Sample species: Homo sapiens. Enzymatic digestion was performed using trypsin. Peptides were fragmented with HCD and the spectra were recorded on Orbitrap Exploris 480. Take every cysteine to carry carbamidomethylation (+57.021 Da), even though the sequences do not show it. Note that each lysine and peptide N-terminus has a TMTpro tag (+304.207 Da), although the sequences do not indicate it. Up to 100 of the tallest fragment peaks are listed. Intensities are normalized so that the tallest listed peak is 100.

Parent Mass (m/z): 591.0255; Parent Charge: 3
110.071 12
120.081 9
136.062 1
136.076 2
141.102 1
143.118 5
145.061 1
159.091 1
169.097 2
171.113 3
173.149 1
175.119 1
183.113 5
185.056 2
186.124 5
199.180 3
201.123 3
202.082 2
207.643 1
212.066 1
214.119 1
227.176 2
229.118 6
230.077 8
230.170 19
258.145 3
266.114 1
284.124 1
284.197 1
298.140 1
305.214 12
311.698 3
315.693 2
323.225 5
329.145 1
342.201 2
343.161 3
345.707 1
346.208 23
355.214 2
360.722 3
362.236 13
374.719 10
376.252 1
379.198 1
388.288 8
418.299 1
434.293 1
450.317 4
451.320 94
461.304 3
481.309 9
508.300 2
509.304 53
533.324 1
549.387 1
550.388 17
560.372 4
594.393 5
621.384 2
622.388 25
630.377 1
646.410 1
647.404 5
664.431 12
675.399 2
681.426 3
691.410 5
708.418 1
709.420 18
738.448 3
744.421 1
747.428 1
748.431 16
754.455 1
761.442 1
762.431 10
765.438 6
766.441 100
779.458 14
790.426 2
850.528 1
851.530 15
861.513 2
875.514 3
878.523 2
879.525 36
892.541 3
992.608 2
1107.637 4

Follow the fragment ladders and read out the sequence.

The precursor appears at m/z 591.0255 with charge 3+; its neutral mass is 1770.055 Da.

y series read C-terminus first; origin at water plus a proton (19.018):
y1 451.320: +432.302 = K(+304.21)
y2 550.388: +99.068 = V
y3 664.431: +114.043 = N
y4 779.458: +115.027 = D
y5 892.541: +113.083 = L/I
MH+ - last y ion: 878.52 = an open gap

b series from the N-terminal end, starting value H+ (1.007):
b1 362.236: +361.229 = G with the terminal +304.21
b2 509.304: +147.068 = F
b3 622.388: +113.084 = L/I
b4 709.420: +87.032 = S
b5 766.441: +57.021 = G
b6 879.525: +113.084 = L/I
b7 992.608: +113.083 = L/I
b8 1107.637: +115.029 = D
(MH+ - H2O) less the final b ion: 645.41 = an open gap

The matched peptide reads GFLSGLLDNVK and has a calculated mass of 1770.054 Da. The ladders do not distinguish L from I.

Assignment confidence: confident, 99%
Fragment ions: immonium F 120.081, internal GL-CO 143.118, internal SG 145.061, internal GL 171.113, internal LS-H2O 183.113, internal NV-CO 186.124, internal LL-CO 199.180, internal LS 201.123, internal DN-CO 202.082, internal NV 214.119, internal LL 227.176, internal LD 229.118, internal DN 230.077, internal LSG 258.145, internal GLL 284.197, whole tag 305.214, internal DNV 329.145, internal LLD 342.201, internal LDN 343.161, b1 362.236, y1-NH3 434.293, y1 451.320, a2 481.309, b2 509.304, y2 550.388, a3 594.393, b3 622.388, y3-NH3 647.404, y3 664.431, a4 681.426, b4-H2O 691.410, b4 709.420, a5 738.448, b5-H2O 748.431, y4-H2O 761.442, y4-NH3 762.431, b5 766.441, y4 779.458, a6 851.530, b6-H2O 861.513, y5-NH3 875.514, b6 879.525, y5 892.541, b7 992.608, b8 1107.637